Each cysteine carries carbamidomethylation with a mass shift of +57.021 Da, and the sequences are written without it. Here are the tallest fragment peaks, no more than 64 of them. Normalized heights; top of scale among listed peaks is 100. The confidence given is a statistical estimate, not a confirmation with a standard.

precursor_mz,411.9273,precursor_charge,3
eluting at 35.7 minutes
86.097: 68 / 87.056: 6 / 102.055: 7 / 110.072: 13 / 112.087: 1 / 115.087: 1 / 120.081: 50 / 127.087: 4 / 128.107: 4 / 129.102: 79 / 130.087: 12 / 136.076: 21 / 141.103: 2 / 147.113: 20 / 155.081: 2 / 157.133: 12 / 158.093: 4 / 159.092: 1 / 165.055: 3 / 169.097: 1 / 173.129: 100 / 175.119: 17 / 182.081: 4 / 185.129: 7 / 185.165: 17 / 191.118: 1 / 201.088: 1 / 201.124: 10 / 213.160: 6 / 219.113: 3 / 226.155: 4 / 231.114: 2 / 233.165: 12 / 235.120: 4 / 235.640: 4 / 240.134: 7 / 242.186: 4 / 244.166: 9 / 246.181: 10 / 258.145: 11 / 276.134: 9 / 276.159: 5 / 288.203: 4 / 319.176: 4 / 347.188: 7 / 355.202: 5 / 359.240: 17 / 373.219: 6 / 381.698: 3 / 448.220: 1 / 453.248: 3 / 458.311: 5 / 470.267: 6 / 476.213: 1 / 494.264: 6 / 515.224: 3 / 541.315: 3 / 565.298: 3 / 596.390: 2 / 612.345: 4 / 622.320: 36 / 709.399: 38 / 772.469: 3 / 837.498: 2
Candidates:
1. VLALKPAAPPTR - 0.99
Mods: none; Monoisotopic mass: 1232.7605 Da; Explained intensity: 27%; Backbone bonds with an ion: 8 of 11; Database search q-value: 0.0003; Protein: Chorein N-terminal domain-containing protein (DPMN_029313, A0A9D4LYH3); Precursor neutral mass: 1232.760 Da; Residues whose order the peaks leave open: V1-L2, A3-L4, P10-T11
Fragment annotation: {"86.097": "immonium L/I", "112.087": "immonium R-NH3", "158.093": "y1-NH3", "175.119": "y1", "185.165": "a2", "213.160": "b2", "235.640": "y4++", "240.134": "int(PAA)", "355.202": "y7++", "373.219": "y3", "453.248": "y4-NH3", "470.267": "y4", "541.315": "y5", "612.345": "y6", "709.399": "y7", "837.498": "y8"}

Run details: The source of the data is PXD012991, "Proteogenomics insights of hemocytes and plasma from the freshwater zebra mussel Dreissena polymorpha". Source organism: Dreissena polymorpha. Proteolysis: trypsin. Source instrument: Q Exactive.